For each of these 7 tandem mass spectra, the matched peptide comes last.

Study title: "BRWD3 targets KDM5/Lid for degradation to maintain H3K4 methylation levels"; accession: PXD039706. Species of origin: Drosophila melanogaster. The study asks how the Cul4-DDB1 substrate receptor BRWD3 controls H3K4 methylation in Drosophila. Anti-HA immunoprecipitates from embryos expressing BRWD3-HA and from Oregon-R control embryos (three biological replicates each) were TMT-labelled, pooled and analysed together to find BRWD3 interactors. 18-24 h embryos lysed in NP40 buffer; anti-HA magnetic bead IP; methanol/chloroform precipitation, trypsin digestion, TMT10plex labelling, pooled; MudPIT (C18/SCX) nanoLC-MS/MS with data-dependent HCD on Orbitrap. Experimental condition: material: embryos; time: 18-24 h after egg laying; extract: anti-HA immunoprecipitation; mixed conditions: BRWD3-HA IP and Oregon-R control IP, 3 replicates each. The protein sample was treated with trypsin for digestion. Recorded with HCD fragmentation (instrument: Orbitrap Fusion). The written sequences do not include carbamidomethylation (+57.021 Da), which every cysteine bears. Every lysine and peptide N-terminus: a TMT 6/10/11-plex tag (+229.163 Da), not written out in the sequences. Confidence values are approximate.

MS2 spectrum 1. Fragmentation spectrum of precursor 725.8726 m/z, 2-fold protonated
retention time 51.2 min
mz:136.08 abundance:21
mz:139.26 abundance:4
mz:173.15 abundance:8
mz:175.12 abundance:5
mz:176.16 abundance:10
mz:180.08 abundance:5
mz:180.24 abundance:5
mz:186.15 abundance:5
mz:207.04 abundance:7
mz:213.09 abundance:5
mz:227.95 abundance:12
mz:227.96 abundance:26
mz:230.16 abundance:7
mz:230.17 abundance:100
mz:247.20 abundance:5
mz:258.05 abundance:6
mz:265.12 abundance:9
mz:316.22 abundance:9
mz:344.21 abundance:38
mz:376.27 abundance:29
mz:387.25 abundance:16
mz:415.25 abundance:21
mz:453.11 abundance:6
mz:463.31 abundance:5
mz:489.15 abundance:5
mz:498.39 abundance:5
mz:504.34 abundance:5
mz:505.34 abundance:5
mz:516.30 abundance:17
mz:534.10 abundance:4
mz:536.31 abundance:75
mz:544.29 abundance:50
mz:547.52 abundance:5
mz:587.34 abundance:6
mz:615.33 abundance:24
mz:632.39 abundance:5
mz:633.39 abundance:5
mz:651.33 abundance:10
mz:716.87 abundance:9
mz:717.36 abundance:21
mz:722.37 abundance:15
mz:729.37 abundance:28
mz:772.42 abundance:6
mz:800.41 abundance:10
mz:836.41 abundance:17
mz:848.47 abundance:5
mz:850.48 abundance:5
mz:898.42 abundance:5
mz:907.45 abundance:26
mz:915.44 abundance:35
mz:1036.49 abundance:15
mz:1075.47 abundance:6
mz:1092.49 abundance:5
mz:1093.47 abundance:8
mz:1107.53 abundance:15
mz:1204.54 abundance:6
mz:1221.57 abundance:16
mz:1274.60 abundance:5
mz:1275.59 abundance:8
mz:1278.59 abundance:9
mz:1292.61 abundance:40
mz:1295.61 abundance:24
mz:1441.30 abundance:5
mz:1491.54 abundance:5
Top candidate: NAEANADCK, firm
Theoretical neutral mass: 1449.7288 Da
Bonds covered: 8 of 8
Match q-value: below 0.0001
Taxon: Drosophila melanogaster
Fragment ions: 230.17 (intact tag) | 316.22 (a1) | 344.21 (b1) | 376.27 (y1) | 387.25 (a2) | 415.25 (b2) | 516.30 (a3) | 536.31 (y2) | 544.29 (b3) | 587.34 (a4) | 615.33 (b4) | 651.33 (y3) | 716.87 (p-18^2+) | 717.36 (p-17^2+) | 722.37 (y4) | 729.37 (b5) | 772.42 (a6) | 800.41 (b6) | 836.41 (y5) | 898.42 (b7-17) | 907.45 (y6) | 915.44 (b7) | 1036.49 (y7) | 1075.47 (b8) | 1107.53 (y8)

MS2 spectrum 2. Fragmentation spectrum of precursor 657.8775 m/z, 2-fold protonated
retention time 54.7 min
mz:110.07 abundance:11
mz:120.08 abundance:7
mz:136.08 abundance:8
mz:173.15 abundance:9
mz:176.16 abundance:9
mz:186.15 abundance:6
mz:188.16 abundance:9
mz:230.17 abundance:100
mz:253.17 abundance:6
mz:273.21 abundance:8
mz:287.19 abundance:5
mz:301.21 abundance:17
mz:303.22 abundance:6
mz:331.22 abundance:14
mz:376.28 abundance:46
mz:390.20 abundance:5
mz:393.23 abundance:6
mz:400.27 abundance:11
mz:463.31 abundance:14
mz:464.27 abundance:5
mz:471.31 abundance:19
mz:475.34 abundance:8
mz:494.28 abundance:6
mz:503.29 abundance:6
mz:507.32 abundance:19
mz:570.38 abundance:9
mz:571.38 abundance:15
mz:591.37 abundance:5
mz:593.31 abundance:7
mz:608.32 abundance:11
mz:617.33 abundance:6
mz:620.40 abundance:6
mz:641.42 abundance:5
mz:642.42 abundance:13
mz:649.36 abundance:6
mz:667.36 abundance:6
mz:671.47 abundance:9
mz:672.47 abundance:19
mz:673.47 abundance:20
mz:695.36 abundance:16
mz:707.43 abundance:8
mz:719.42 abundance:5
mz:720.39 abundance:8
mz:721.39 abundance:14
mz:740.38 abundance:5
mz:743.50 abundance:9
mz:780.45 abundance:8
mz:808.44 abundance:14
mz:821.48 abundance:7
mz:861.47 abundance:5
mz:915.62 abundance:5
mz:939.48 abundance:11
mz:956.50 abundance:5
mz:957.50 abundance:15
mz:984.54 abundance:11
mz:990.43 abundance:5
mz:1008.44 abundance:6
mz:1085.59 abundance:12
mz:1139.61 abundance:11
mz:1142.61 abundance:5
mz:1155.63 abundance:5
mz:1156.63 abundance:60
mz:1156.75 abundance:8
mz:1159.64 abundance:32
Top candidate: YAEFQAK, good
Theoretical neutral mass: 1313.7385 Da
Bonds covered: 5 of 6
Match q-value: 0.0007
Taxon: Drosophila melanogaster
Fragment ions: 120.08 (imm(F)) | 136.08 (imm(Y)) | 230.17 (intact tag) | 376.28 (y1) | 393.23 (b1) | 464.27 (b2) | 593.31 (b3) | 649.36 (p-17^2+) | 740.38 (b4) | 939.48 (b6)

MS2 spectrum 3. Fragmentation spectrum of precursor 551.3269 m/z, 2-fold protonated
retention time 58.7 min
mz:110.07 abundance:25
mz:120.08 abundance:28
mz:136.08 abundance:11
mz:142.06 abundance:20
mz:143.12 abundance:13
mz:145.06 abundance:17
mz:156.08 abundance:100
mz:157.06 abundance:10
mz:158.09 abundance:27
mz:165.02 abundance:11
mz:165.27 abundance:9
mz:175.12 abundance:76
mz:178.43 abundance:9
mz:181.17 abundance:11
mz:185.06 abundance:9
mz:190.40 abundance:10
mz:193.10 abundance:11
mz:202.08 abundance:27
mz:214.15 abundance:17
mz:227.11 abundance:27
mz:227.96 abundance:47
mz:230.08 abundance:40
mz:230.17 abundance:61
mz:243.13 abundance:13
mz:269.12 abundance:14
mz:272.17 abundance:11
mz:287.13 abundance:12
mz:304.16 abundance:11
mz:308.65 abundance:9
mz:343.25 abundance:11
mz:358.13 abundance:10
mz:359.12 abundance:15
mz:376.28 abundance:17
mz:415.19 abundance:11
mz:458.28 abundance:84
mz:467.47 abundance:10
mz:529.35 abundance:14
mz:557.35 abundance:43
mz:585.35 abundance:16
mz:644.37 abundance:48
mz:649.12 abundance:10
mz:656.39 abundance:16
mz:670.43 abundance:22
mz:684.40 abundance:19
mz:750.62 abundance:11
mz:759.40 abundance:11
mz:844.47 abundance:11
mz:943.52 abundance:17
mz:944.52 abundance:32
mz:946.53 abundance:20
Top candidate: LDVLQER, firm
Theoretical neutral mass: 1100.6393 Da
Bonds covered: 6 of 6
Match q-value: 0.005
Taxon: Drosophila melanogaster
Fragment ions: 158.09 (y1-17) | 175.12 (y1) | 230.17 (intact tag) | 287.13 (y2-17) | 304.16 (y2) | 343.25 (b1) | 415.19 (y3-17) | 458.28 (b2) | 529.35 (a3) | 557.35 (b3) | 644.37 (y5) | 670.43 (b4) | 759.40 (y6)

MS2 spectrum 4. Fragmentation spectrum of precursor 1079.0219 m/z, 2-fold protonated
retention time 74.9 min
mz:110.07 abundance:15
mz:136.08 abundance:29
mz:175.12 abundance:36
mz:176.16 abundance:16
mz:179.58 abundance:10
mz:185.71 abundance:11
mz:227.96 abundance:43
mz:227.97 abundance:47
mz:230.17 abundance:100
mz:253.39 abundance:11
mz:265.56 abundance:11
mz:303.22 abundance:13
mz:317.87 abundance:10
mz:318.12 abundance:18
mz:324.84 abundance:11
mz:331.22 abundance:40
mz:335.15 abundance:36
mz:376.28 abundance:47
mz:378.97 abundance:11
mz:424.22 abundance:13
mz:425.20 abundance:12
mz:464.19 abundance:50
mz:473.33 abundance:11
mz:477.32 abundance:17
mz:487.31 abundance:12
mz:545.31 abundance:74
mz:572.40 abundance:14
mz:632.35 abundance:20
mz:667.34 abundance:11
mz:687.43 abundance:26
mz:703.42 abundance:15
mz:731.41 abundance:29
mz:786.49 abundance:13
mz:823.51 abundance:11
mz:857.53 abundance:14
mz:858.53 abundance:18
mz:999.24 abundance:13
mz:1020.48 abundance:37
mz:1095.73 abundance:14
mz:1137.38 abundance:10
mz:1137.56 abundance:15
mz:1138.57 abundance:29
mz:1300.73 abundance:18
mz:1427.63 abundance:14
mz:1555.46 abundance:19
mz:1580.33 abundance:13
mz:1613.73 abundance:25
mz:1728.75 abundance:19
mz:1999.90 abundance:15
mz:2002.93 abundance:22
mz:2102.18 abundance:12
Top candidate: TVDSVYQDINTIDECR, firm
Theoretical neutral mass: 2156.0259 Da
Bonds covered: 8 of 15
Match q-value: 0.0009
Taxon: Drosophila melanogaster
Fragment ions: 136.08 (imm(Y)) | 175.12 (y1) | 230.17 (intact tag) | 303.22 (a1) | 318.12 (y2-17) | 331.22 (b1) | 335.15 (y2) | 464.19 (y3) | 545.31 (b3) | 632.35 (b4) | 703.42 (a5) | 731.41 (b5) | 1020.48 (y8) | 1137.56 (b8)

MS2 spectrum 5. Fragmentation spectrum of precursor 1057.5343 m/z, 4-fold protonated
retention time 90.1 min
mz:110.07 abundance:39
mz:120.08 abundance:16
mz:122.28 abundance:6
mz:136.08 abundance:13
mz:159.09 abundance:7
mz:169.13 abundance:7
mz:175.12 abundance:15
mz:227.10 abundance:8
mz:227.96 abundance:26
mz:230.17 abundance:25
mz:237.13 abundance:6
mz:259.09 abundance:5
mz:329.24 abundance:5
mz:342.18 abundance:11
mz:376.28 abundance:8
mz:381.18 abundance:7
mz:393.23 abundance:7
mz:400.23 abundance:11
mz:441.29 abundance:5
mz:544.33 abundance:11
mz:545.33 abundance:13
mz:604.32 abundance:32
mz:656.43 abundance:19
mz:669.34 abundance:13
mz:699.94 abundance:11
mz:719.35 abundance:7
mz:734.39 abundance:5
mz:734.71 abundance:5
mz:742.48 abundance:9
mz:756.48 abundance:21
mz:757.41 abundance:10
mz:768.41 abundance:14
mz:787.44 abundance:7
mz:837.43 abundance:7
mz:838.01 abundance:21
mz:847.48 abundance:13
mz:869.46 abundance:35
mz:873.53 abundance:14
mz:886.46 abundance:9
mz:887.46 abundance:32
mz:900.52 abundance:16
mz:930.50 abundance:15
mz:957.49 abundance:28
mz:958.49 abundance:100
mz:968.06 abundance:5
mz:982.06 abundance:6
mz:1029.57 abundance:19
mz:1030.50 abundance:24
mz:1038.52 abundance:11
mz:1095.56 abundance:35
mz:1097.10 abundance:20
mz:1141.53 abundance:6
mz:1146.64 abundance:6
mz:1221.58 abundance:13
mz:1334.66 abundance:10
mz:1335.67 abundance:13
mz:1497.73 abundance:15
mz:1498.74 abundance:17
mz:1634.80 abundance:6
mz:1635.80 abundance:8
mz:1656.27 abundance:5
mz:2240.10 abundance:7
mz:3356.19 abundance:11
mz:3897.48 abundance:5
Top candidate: VLNKLGLDSLYAGCTEVTGEEFNVEPVDDGPGAFR, good
Theoretical neutral mass: 4226.1247 Da
Bonds covered: 13 of 34
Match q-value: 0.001
Fragment ions: 120.08 (imm(F)) | 136.08 (imm(Y)) | 175.12 (y1) | 230.17 (intact tag) | 329.24 (b1) | 604.32 (y6) | 656.43 (b8^2+) | 699.94 (b9^2+) | 719.35 (y7) | 756.48 (b10^2+) | 838.01 (b11^2+) | 873.53 (b12^2+) | 982.06 (b14^2+) | 1030.50 (y10) | 1097.10 (b16^2+) | 1141.53 (y11-18) | 1146.64 (b17^2+)

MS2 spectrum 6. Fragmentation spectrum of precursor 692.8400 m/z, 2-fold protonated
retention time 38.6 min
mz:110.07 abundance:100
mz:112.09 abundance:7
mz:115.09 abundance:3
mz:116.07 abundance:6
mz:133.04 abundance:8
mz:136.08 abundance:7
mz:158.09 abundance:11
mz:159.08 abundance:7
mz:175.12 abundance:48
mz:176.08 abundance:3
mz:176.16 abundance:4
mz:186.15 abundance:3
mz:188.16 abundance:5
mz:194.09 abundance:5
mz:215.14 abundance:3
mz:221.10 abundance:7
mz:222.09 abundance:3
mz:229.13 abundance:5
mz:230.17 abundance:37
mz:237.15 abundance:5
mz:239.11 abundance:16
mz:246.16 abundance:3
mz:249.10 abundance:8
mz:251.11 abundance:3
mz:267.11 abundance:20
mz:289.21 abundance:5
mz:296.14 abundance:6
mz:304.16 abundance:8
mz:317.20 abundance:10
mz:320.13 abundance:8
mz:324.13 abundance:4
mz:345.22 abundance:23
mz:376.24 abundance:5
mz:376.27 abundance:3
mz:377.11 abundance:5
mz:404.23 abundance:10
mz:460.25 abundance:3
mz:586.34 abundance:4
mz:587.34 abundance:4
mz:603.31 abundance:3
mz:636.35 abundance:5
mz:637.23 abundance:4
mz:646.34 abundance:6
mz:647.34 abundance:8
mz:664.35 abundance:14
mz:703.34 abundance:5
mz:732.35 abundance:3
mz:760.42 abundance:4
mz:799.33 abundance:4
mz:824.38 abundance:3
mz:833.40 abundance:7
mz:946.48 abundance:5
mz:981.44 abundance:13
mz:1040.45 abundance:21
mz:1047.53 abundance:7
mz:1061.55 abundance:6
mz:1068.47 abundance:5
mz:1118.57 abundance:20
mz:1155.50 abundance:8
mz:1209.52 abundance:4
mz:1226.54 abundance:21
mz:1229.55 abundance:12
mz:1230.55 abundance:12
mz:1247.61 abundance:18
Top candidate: SSPYCTDVAR, firm
Theoretical neutral mass: 1383.6656 Da
Bonds covered: 8 of 9
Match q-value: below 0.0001
Taxon: Drosophila melanogaster
Fragment ions: 112.09 (imm(R-17)) | 133.04 (imm(C(cam))) | 136.08 (imm(Y)) | 158.09 (y1-17) | 175.12 (y1) | 229.13 (y2-17) | 230.17 (intact tag) | 246.16 (y2) | 289.21 (a1) | 317.20 (b1) | 345.22 (y3) | 376.24 (a2) | 377.11 (internal CTD) | 404.23 (b2) | 460.25 (y4) | 636.35 (a4) | 637.23 (internal PYCTD) | 646.34 (b4-18) | 664.35 (b4) | 824.38 (b5) | 981.44 (y8) | 1040.45 (b7) | 1068.47 (y9)

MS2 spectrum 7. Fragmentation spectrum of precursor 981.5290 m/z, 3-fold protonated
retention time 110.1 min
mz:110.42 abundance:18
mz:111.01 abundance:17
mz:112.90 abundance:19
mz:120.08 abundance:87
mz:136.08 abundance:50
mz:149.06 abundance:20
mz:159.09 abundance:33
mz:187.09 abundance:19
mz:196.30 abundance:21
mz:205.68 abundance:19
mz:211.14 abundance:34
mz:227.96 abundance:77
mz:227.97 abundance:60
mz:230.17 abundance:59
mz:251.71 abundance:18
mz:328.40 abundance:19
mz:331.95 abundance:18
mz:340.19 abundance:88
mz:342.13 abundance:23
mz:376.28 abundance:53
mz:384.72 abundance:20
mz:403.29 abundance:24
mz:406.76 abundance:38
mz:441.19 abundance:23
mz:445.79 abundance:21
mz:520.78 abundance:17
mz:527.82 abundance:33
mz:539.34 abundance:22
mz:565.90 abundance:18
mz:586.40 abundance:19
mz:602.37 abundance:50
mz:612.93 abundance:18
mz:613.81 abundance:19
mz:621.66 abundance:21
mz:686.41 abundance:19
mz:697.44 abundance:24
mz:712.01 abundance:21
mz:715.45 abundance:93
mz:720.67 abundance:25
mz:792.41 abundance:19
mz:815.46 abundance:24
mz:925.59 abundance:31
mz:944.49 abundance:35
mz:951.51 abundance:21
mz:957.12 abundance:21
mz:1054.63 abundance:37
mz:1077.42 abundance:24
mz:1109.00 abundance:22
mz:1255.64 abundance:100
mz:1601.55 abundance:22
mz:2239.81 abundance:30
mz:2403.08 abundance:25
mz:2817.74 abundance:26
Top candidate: VSVSLPIELEDYIPDVEEFYK, firm
Theoretical neutral mass: 2941.5618 Da
Bonds covered: 10 of 20
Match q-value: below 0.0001
Taxon: Drosophila melanogaster
Fragment ions: 120.08 (imm(F)) | 136.08 (imm(Y)) | 230.17 (intact tag) | 340.19 (internal PIE) | 376.28 (y1) | 441.19 (internal PDVE) | 539.34 (y2) | 602.37 (b4) | 686.41 (y3) | 697.44 (b5-18) | 715.45 (b5) | 815.46 (y4) | 925.59 (b7) | 944.49 (y5) | 1054.63 (b8) | 1255.64 (y8)